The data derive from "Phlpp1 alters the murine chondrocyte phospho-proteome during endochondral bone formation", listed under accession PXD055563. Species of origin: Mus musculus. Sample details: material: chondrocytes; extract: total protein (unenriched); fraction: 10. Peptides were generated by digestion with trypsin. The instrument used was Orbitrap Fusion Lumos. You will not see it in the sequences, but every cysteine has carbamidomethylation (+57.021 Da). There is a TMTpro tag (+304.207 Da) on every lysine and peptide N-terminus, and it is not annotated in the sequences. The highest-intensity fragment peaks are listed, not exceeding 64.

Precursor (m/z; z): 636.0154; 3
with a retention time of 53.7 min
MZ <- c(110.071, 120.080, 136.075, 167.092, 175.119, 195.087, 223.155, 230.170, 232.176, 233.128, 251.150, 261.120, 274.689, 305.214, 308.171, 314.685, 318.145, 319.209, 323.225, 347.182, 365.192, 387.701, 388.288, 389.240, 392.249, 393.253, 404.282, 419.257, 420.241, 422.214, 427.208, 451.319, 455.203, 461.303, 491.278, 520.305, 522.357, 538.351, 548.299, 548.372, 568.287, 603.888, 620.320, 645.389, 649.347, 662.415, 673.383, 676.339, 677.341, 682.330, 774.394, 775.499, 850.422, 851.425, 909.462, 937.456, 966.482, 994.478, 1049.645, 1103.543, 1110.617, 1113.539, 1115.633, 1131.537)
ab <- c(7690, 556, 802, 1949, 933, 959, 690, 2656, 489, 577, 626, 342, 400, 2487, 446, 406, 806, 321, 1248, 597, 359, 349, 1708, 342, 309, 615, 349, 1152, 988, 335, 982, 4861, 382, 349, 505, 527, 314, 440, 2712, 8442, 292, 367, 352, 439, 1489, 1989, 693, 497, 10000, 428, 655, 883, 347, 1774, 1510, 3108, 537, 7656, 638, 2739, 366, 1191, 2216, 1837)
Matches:
  NEEPYGHLNPK, probability 99%
Mods: only the fixed ones | Formula: C73[13C]14H134N18[15N]4O25 | Share of listed intensity explained: 74% | Bonds covered: 10 of 10 | Protein match: Phosphatidylinositol 4-kinase type 2-alpha (Pi4k2a, Q2TBE6) | Location: 155-165 | Observed mass: 1905.024 Da | Residues whose order the peaks leave open: none
Peaks accounted for:
* 110.071 = immonium H
* 136.075 = immonium Y
* 167.092 = int GH-CO
* 195.087 = int GH
* 223.155 = int HL-CO
* 251.150 = int HL
* 274.689 = y2²⁺
* 305.214 = intact tag
* 308.171 = int GHL
* 318.145 = int PYG
* 365.192 = int HLN
* 419.257 = b1
* 422.214 = int GHLN
* 451.319 = y1
* 455.203 = int PYGH
* 520.305 = a2
* 548.299 = b2
* 548.372 = y2
* 568.287 = int PYGHL
* 645.389 = y3-NH3
* 649.347 = a3
* 662.415 = y3
* 677.341 = b3
* 682.330 = int PYGHLN
* 774.394 = b4
* 775.499 = y4
* 909.462 = a5
* 937.456 = b5
* 966.482 = a6
* 994.478 = b6
* 1103.543 = a7
* 1131.537 = b7